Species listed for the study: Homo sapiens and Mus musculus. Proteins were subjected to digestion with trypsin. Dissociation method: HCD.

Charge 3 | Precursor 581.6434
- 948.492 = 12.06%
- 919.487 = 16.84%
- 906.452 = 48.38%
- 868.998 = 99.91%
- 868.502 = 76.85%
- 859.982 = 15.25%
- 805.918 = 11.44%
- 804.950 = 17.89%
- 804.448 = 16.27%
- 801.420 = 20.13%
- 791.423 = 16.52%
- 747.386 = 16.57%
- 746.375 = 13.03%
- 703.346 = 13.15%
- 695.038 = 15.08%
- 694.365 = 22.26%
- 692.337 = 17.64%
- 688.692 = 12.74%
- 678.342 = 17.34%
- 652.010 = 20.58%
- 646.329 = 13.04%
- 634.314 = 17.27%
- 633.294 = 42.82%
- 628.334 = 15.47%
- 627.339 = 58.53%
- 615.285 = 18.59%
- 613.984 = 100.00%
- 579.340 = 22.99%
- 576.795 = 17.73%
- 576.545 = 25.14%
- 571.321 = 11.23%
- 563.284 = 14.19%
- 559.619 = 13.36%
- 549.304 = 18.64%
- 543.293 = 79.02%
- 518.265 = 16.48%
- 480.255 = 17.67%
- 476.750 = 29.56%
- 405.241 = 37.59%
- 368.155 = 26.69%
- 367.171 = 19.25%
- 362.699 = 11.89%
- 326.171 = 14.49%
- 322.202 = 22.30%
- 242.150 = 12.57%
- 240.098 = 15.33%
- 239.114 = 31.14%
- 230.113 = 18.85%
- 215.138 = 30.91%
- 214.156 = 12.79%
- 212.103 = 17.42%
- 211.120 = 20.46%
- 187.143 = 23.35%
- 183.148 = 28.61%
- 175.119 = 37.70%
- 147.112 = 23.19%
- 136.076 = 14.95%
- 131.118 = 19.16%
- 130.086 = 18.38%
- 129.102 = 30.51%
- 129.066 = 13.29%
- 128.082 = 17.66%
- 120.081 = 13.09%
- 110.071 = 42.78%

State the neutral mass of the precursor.
Taking the proton mass 1.00728 off the m/z and then multiplying by 3 gives 1741.908 Da.

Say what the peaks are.
175.119 [y1 +R]; 549.304 [y5]; 678.342 [y6 +E]; 791.423 [y7 +I]; 906.452 [y8 +D]; 627.339 [b5]; 362.699 [b6(2+) +P]; 476.750 [b8(2+) +ID]; 110.071 [imm. H]; 136.076 [imm. Y]

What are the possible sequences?
GLRYHPIDIETSVSR [almost certain]

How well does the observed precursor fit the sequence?
Calc. m/z 581.6443, error -1.6 ppm.

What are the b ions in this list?
b5, b6 and b8.

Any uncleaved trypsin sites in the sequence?
The missed-cleavage count is 1, with no cut after R3.